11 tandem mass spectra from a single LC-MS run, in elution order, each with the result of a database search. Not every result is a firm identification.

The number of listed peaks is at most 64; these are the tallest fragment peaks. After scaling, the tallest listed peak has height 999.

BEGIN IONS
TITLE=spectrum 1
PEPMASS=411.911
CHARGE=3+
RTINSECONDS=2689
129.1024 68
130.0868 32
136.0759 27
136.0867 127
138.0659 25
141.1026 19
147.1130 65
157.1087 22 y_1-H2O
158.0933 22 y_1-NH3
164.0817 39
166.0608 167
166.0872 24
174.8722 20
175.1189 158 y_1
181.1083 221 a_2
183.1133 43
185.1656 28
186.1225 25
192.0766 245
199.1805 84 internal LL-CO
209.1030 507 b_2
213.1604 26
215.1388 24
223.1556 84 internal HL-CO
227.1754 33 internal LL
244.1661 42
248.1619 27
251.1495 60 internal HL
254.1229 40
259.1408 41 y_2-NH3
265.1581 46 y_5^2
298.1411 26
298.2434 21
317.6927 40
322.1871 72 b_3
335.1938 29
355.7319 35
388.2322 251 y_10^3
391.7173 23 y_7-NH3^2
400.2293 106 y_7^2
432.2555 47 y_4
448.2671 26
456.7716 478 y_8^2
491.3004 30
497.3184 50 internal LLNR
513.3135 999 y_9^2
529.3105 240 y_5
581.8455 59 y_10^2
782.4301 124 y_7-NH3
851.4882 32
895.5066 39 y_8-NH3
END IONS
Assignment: AHLLNRPGVTR - 0.99
Modified residues: none
Calculated monoisotopic mass: 1232.7102 Da
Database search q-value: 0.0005
Protein match: ATP phosphoribosyltransferase regulatory subunit (hisZ, Q1LLK0)
Measured neutral mass: 1232.711 Da
Residues whose order the peaks leave open: N5-R6, G8-T10

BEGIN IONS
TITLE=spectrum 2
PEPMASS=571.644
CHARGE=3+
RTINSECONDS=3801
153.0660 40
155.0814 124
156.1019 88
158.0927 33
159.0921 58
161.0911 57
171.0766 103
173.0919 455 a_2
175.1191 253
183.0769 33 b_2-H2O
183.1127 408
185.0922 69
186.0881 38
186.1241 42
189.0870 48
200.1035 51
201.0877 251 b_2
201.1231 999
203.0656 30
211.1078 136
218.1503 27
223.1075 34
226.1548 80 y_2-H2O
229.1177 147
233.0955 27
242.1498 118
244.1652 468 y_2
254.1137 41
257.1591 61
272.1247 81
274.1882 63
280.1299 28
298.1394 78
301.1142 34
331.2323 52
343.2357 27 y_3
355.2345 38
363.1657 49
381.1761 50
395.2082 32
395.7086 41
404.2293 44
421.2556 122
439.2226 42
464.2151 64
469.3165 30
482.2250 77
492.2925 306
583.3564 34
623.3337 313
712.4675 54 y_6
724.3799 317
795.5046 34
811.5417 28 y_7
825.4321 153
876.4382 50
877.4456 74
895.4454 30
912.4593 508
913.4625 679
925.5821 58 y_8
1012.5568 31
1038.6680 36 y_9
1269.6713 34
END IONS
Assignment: AESSDGQLNVK(+57.02)LAVPK - 0.40; else anything else - 0.60
Measured neutral mass: 1711.910 Da

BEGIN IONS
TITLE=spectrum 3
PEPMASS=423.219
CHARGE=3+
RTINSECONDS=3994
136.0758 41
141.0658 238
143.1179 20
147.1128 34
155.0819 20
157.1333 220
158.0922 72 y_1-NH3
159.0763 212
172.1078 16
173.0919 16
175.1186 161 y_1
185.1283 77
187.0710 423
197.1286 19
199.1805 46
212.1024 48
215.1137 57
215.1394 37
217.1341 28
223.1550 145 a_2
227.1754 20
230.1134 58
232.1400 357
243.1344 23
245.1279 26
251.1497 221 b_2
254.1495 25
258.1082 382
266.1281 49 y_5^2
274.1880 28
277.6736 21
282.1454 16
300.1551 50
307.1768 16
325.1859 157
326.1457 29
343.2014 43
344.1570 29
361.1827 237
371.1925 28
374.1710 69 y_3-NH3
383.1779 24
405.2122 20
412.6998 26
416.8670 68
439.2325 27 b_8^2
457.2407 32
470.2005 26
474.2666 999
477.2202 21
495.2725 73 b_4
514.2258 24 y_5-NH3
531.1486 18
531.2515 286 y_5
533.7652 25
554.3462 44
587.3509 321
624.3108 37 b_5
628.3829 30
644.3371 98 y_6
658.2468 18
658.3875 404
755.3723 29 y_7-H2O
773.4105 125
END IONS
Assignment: HLPFEIGT(-18.01)SER - 0.80; else HLPFEIGTS(-18.01)ER - 0.05; else anything else - 0.15
The site of the modification is ambiguous.
Protein match: Protozoan/cyanobacterial globin family protein (Rmet_0899, Q1LPZ1)
Measured neutral mass: 1266.635 Da

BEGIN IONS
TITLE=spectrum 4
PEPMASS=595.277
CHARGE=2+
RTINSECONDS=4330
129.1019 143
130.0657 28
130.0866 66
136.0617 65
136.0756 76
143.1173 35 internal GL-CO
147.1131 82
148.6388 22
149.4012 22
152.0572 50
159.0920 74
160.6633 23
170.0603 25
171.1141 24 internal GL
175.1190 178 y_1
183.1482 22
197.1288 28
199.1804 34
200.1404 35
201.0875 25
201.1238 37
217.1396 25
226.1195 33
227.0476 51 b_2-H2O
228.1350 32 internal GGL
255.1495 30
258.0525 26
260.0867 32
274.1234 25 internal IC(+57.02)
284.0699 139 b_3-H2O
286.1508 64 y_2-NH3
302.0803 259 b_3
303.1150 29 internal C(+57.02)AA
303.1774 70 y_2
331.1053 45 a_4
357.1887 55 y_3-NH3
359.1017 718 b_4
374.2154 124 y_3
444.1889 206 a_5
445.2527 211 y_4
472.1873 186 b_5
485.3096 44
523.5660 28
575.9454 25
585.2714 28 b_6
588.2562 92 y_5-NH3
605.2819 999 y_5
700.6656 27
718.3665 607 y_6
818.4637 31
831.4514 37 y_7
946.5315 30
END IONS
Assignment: C(+39.99)TGGLIC(+57.02)AAQR - 0.75; else anything else - 0.25
Measured neutral mass: 1188.539 Da

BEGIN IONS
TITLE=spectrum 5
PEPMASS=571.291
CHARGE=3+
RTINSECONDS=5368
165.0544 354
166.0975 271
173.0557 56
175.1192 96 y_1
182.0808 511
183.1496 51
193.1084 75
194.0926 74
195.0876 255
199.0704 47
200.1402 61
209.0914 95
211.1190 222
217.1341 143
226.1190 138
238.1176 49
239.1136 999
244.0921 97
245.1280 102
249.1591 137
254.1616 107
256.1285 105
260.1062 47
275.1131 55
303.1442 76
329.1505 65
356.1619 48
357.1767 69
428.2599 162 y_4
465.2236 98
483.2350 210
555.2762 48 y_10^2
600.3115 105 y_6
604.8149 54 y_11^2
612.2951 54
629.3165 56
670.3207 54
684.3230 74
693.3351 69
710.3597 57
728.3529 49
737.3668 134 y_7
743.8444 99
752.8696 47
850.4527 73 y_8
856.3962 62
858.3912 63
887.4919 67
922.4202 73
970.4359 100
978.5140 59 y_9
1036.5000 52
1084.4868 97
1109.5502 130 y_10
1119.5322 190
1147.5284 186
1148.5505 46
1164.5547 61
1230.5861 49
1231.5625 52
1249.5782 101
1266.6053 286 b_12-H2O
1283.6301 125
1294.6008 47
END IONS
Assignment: FN(+0.98)GALVMQLHGDGPVR - 0.90
Modified residues: deamidation on N2
Calculated monoisotopic mass: 1710.8512 Da
Protein match: Heat shock protein (Hsp33-like) (hslO, Q1LPI2)
Measured neutral mass: 1710.851 Da
Residues whose order the peaks leave open: F1-L5, G11-D12, G13-V15

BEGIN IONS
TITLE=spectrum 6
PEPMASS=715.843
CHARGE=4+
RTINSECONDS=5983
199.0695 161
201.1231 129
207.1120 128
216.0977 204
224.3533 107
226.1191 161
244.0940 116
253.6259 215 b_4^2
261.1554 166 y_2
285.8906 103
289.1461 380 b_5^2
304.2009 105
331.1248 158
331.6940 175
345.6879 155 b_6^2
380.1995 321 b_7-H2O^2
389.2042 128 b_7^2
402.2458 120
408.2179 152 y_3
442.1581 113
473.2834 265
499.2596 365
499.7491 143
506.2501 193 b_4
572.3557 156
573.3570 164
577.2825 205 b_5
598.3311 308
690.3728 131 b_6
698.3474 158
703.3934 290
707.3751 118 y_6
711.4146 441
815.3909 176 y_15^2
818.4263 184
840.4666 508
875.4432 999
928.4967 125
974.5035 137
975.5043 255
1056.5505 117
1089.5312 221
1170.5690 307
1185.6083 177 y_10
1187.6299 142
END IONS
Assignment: DRPHALSYGSFGN(+0.98)GSQPHLMGELFNK - 0.85; else DRPHALSYGSFGNGSQ(+0.98)PHLMGELFNK - 0.05
Modified residues: deamidation on N13
Calculated monoisotopic mass: 2859.3399 Da
Protein match: Extra-cytoplasmic solute receptor (bug, Q1LFD5)
Measured neutral mass: 2859.343 Da
Residues whose order the peaks leave open: D1-H4, Y8-F11, G12-Q16, P17-M20, G21-L23, N25-K26

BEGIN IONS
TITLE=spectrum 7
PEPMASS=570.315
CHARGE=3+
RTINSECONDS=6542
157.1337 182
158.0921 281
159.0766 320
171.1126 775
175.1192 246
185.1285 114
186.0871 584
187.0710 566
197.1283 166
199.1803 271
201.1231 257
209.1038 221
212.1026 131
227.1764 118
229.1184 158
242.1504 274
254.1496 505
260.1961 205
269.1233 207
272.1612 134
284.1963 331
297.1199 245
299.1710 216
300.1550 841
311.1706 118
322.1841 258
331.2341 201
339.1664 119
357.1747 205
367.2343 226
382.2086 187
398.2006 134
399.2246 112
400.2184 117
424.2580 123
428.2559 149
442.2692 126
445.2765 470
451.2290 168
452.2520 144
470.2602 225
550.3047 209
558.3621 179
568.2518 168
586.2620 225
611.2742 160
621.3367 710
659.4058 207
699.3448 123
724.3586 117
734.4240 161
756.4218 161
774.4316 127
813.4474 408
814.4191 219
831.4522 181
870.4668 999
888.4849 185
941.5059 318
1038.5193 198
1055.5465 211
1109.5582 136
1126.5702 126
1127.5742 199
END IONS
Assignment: not identified
Measured neutral mass: 1707.923 Da

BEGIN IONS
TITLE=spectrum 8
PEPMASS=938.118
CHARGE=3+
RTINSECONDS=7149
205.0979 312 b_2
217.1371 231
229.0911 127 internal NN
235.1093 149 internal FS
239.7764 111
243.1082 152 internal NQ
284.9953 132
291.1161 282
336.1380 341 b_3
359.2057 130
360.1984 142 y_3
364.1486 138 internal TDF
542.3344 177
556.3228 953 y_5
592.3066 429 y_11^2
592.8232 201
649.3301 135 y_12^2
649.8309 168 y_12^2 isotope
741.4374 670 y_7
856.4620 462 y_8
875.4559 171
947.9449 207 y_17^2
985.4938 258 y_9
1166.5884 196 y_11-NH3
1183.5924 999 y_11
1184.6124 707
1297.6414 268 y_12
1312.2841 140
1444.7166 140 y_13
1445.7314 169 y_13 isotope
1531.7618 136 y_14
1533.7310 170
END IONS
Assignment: GFMLNNQLTDFSFNPTEN(+0.98)GKPVANR - 0.99
Modified residues: deamidation on N18
Calculated monoisotopic mass: 2811.3286 Da
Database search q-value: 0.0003
Protein match: Glutathione hydrolase proenzyme (ggt, Q1LPS0)
Measured neutral mass: 2811.332 Da
Residues whose order the peaks leave open: G1-F2, L4-L8, T9-F11, P15-T16, G19-K20, P21-V22, A23-R25

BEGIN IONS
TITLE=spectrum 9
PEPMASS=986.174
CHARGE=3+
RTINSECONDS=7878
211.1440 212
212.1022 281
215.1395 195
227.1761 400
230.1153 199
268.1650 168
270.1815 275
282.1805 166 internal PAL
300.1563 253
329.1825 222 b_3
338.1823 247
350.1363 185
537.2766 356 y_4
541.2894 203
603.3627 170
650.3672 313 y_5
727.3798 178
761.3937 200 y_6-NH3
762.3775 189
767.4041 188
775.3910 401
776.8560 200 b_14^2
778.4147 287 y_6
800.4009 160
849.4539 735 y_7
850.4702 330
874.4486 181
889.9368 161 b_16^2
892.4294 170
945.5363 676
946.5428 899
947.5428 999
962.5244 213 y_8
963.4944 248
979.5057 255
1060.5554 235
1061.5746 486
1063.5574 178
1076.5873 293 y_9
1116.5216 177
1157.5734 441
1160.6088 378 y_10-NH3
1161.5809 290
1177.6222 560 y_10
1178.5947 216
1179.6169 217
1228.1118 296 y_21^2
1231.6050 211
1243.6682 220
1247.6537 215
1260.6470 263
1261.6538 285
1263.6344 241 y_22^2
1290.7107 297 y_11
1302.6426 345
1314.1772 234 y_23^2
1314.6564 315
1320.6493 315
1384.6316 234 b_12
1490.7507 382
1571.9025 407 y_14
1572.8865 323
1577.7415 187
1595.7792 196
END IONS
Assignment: SLQTAYGYDRNDPALLTNLAQLSFQR picked at isotope +1 - 0.99
Modified residues: none
Calculated monoisotopic mass: 2954.4886 Da
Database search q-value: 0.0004
Protein match: Type IV pilus biogenesis protein PilF (pilF, Q1LLI9)
Measured neutral mass: 2955.500 Da (M+1 peak)
Residues whose order the peaks leave open: S1-Q3, Y6-D12, P13-A14, S23-R26

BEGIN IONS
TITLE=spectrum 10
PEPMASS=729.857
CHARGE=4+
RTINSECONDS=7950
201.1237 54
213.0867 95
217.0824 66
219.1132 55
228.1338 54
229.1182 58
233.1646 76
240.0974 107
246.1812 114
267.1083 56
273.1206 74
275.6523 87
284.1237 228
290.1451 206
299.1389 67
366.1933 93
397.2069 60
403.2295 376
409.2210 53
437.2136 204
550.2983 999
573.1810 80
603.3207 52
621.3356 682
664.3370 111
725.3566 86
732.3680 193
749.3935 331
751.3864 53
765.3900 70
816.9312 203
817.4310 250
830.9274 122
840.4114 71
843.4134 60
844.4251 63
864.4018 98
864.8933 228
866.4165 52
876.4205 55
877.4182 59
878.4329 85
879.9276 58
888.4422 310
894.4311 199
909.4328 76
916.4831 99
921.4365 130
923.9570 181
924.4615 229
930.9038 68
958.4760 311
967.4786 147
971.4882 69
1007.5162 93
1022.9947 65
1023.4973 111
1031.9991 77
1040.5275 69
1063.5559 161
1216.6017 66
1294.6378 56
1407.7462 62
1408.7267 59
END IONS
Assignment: no confident match
Measured neutral mass: 2915.399 Da

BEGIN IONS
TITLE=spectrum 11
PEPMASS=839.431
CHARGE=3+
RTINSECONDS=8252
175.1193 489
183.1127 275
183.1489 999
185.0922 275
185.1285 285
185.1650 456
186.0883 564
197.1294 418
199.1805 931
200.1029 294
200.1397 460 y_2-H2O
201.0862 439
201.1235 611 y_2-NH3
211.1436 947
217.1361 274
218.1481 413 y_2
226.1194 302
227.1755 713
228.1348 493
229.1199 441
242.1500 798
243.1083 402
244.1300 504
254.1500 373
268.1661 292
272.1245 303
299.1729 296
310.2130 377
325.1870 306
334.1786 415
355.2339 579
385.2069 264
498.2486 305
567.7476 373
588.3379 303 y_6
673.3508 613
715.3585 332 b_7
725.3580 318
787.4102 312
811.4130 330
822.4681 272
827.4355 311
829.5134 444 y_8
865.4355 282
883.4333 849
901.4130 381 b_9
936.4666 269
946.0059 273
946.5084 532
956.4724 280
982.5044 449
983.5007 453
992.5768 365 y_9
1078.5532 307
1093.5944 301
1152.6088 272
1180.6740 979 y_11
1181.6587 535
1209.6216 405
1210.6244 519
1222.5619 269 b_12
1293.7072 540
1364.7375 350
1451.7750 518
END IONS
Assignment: MPSSLQAADYSAISTYLKAVEAAK picked at isotope +1 - 0.90
Modified residues: none
Calculated monoisotopic mass: 2514.2676 Da
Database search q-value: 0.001
Protein match: ABC-type transporter, periplasmic component (Rmet_3518, Q1LHI6)
Measured neutral mass: 2515.271 Da (M+1 peak)
Residues whose order the peaks leave open: M1-A7, A8-D9, Y10-A12, S14-T15, L17-K18, A19-A22, A23-K24

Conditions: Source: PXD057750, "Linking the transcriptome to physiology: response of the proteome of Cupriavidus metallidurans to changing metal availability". organism=Cupriavidus metallidurans CH34. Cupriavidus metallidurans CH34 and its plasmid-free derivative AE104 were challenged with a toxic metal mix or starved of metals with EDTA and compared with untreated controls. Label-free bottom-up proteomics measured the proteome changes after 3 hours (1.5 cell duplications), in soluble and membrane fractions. Recorded for this sample: medium: Tris-buffered mineral salt medium with sodium gluconate. Proteins were digested with trypsin. For these measurements the instrument was Orbitrap Exploris 480 and fragmentation was done by HCD.